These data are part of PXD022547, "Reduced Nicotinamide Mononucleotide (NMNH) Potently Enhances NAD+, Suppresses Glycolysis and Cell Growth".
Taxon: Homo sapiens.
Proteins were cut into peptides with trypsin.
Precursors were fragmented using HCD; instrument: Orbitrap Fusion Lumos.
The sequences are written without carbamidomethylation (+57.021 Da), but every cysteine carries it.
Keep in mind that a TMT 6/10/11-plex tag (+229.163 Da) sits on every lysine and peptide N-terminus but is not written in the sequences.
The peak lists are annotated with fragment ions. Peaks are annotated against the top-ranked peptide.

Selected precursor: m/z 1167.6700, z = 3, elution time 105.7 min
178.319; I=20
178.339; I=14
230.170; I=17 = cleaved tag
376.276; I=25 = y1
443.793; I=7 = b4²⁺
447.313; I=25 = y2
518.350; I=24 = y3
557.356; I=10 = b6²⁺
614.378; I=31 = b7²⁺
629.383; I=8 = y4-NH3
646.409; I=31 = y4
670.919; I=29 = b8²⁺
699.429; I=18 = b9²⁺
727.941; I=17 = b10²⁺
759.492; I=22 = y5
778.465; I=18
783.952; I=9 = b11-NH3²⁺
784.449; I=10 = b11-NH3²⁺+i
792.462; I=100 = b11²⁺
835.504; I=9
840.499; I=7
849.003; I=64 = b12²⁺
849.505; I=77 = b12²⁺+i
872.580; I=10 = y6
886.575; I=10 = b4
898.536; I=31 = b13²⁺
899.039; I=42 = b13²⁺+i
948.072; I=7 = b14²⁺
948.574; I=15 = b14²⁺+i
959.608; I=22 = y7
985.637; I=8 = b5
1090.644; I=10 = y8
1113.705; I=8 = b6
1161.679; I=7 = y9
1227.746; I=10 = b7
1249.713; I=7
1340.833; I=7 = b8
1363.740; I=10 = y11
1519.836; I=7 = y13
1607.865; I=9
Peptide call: VKAEVQNLGGELVVSGVDSAMSLIQAAK [0.99]
Modified residues: only the fixed ones
Calculated mass: 3499.9892 Da
Mass error: -0.3 ppm
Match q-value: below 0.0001
Protein match: Catenin alpha-1 (CTNNA1, P35221)
Protein positions: 796-823
Organism: Homo sapiens
Precursor neutral mass: 3499.988 Da